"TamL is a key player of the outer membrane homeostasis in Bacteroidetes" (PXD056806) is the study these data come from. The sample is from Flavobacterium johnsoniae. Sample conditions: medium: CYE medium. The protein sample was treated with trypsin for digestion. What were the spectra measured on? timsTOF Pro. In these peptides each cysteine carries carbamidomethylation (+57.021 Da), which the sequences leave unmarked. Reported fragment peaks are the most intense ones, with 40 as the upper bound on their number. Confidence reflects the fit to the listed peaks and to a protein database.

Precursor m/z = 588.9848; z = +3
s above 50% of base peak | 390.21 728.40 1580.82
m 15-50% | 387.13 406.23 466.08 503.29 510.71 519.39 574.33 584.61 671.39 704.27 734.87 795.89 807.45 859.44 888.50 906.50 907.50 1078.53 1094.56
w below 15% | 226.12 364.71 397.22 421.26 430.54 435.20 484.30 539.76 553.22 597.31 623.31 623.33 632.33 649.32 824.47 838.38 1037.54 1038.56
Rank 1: AIIGIHN[Deamidated]SVMGPALGGTR, probability 0.95
Mods: deamidation on N7
Molecular formula: C76H129N23O23S
Mass error: -1.5 ppm
Bond coverage: 9 of 17
Precursor neutral mass: 1763.933 Da
Order taken from the database: A1-I2, I3-I5, H6-S8, G15-R18
Peak identities: 226.12 [int. GPA]; 364.71 [y8++]; 390.21 [y4]; 421.26 [int. IGIH]; 503.29 [y5]; 574.33 [y6]; 623.31 [b13-NH3++]; 649.32 [y13++]; 671.39 [y7]; 728.40 [y8]; 807.45 [b8]; 859.44 [y9]; 888.50 [b9-H2O]; 906.50 [b9]; 907.50 [b9 isotope]; 1037.54 [b10]; 1094.56 [b11]; 1580.82 [y16]